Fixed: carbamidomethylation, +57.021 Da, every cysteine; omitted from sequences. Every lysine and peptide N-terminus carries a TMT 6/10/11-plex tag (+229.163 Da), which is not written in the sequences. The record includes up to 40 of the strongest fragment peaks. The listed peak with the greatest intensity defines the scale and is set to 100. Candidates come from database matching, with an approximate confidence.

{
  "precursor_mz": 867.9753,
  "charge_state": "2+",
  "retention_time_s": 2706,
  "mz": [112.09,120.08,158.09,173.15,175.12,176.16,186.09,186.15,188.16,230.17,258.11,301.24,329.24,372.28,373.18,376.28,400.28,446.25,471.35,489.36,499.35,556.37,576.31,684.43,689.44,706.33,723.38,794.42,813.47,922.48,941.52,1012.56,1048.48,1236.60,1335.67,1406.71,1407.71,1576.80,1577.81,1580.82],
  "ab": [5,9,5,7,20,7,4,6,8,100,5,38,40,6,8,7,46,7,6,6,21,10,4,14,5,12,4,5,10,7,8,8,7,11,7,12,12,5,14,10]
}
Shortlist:
  VAVGQEQAFSVNTR	0.99
Elemental formula: C72[13C]4H124N21[15N]O24
Precursor mass error: +5.6 ppm
Share of listed intensity explained: 81%
Protein match: Filamin-C (Flnc, Q8VHX6)
Residues: 979-992
Taxon: Mus musculus
Observed mass: 1733.936 Da
Matched peaks:
112.09	R-17 immonium
120.08	F immonium
158.09	y(1)-17
175.12	y(1)
186.09	int. GQ
230.17	cleaved tag
258.11	int. QE
301.24	a(1)
329.24	b(1)
372.28	a(2)
373.18	y(3)-17
400.28	b(2)
471.35	a(3)
499.35	b(3)
556.37	b(4)
576.31	y(5)
684.43	b(5)
723.38	y(6)
794.42	y(7)
813.47	b(6)
922.48	y(8)
941.52	b(7)
1012.56	b(8)
1236.60	y(11)
1335.67	y(12)
1406.71	y(13)
1407.71	y(13) M+1

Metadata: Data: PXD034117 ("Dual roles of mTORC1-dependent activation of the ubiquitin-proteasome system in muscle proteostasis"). The sample material stems from Mus musculus. Sample details: material: skeletal muscle. The protease here was trypsin. The mass spectrometer was Q Exactive HF.